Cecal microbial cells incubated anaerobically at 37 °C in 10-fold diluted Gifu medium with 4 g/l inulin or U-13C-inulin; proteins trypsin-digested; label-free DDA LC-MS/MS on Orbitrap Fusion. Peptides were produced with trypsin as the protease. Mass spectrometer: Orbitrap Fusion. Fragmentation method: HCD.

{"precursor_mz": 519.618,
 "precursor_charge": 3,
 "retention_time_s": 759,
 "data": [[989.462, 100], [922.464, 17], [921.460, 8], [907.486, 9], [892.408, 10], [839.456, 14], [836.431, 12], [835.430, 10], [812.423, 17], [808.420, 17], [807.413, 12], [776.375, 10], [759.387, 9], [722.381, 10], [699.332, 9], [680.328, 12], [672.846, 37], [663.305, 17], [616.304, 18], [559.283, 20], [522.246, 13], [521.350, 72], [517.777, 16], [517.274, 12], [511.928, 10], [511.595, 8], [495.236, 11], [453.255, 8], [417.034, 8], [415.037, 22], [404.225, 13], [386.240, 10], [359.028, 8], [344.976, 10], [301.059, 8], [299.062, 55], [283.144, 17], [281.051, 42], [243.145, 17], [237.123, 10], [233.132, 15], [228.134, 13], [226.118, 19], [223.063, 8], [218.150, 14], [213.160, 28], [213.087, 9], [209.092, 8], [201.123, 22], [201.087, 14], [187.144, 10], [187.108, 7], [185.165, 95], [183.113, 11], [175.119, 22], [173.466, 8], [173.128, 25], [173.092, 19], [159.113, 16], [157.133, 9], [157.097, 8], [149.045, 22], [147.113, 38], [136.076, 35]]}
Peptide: LVINKPTQGSDSAAR
Estimated probability: 0.99
Backbone bonds with an ion: 9 of 14; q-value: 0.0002; Order taken from the database: T7-Q8, G9-D11, S12-A14
Explained peaks: y10 at 989.462 | a2 at 185.165 | y13(2+) at 672.846 | b2 at 213.160 | y1 at 175.119 | y11(2+) at 559.283 | y12(2+) at 616.304 | y7 at 663.305 | y4 at 404.225 | y10(2+) at 495.236 | y14(2+) at 722.381 | y9 at 892.408